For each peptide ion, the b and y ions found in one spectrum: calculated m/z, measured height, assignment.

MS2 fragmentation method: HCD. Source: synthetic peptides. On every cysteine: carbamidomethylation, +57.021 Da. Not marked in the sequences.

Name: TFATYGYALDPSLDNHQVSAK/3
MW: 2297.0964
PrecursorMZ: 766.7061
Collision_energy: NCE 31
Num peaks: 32
147.113 11 y1+
218.150 7 y2+
249.123 100 b2+
305.182 25 y3+
320.160 41 b3+
392.209 5 y7++
404.250 8 y4+
421.208 12 b4+
506.265 5 y9++
532.309 9 y5+
549.781 5 y10++
584.271 2 b5+
598.307 80 y11++
641.293 2 b6+
655.820 19 y12++
669.368 7 y6+
712.362 13 y13++
747.881 19 y14++
783.411 11 y7+
804.356 1 b7+
829.413 9 y15++
857.923 20 y16++
898.438 13 y8+
939.455 11 y17++
989.979 4 y18++
1011.522 5 y9+
1025.497 6 y19++
1098.554 6 y10+
1195.607 69 y11+
1310.634 21 y12+
1423.718 10 y13+
1494.755 6 y14+

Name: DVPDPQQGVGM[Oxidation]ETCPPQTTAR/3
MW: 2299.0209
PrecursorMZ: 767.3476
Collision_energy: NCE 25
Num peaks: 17
175.119 5 y1+
215.103 5 b2+
312.155 5 b3+
337.185 5 y6++
385.711 47 y7++
448.251 5 y4+
673.363 16 y6+
682.800 5 y12++
770.416 100 y7+
780.352 9 b7+
824.875 5 y15++
930.446 21 y8+
936.442 6 b9+
937.430 13 y17++
1031.494 8 y9+
1043.470 12 y19++
1160.536 6 y10+

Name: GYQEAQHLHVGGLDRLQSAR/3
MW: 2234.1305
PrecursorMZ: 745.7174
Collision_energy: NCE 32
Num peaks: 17
175.119 29 y1+
221.092 17 b2+
349.151 27 b3+
365.720 26 y6++
478.193 9 b4+
536.797 31 y10++
549.230 10 b5+
586.331 24 y11++
654.860 54 y12++
711.402 64 y13++
779.932 100 y14++
814.348 12 b7+
843.961 67 y15++
879.480 85 y16++
927.432 19 b8+
944.001 80 y17++
1008.030 43 y18++

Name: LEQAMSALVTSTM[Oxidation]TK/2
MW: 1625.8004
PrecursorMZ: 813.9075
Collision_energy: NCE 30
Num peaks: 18
147.113 100 y1+
243.134 64 b2+
248.160 9 y2+
371.193 77 b3+
395.196 15 y3+
442.230 49 b4+
496.244 17 y4+
573.270 10 b5+
583.276 30 y5+
684.323 85 y6+
783.392 57 y7+
844.423 7 b8+
896.476 47 y8+
967.513 42 y9+
1054.545 83 y10+
1185.585 42 y11+
1256.622 35 y12+
1384.681 10 y13+

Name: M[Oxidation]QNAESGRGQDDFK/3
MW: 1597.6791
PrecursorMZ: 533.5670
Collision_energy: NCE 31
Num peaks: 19
147.113 25 y1+
276.101 22 b2+
294.181 100 y2+
390.144 7 b3+
409.208 12 y3+
461.181 5 b4+
461.723 11 y8++
505.239 47 y9++
524.235 4 y4+
569.760 21 y10++
590.224 2 b5+
595.746 4 b11++
605.278 45 y11++
653.260 12 b12++
662.300 83 y12++
709.315 9 y6+
726.329 16 y13++
1009.470 3 y9+
1138.512 1 y10+

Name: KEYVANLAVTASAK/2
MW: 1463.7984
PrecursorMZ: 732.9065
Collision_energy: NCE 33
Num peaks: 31
147.113 40 y1+
218.150 35 y2+
258.145 42 b2+
305.182 54 y3+
376.219 40 y4+
409.724 8 b7++
421.208 38 b3+
445.243 8 b8++
477.267 84 y5+
494.777 2 b9++
520.277 30 b4+
545.301 8 b10++
576.335 43 y6+
591.314 18 b5+
604.338 2 y12++
624.335 4 b12++
647.372 60 y7+
705.357 12 b6+
760.456 29 y8+
818.441 19 b7+
874.499 46 y9+
889.478 23 b8+
945.536 100 y10+
988.546 17 b9+
1044.605 39 y11+
1089.594 5 b10+
1160.631 3 b11+
1207.668 53 y12+
1247.663 2 b12+
1318.700 6 b13+
1336.711 26 y13+